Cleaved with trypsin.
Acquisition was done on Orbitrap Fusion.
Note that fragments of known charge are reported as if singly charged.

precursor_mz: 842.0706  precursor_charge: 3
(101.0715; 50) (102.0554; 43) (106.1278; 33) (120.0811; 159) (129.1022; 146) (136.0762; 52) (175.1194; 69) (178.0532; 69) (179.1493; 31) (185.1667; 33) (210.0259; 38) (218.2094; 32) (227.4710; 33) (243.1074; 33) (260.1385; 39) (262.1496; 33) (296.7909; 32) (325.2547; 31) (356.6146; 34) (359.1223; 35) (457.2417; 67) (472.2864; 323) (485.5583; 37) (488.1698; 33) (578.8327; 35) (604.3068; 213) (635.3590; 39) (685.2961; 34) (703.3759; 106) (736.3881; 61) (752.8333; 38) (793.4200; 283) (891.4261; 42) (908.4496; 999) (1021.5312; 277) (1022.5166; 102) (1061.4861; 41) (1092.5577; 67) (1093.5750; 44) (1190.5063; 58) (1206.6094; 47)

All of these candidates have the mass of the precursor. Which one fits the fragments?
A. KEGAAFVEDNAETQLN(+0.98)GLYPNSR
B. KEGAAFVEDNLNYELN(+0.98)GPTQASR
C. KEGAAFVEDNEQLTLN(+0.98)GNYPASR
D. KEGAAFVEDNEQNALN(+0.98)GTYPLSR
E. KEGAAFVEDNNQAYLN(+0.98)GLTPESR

Option D. Matched b and y fragment ions: 6 for A, 6 for B, 7 for C, 14 for D and 6 for E.

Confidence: 99%
Fragment matches:
m/z 908.45: y8
m/z 472.29: y4
m/z 793.42: y7
m/z 1021.53: y9
m/z 604.31: b6
m/z 120.08: imm. F
m/z 703.38: b7
m/z 175.12: y1
m/z 1092.56: y10
m/z 457.24: b5
m/z 736.39: y6
m/z 136.08: imm. Y
m/z 101.07: imm. Q
m/z 1206.61: y11
m/z 102.06: imm. E
m/z 891.43: y8-NH3
m/z 1061.49: b10
m/z 635.36: y5
m/z 262.15: y2
m/z 243.11: int(QN)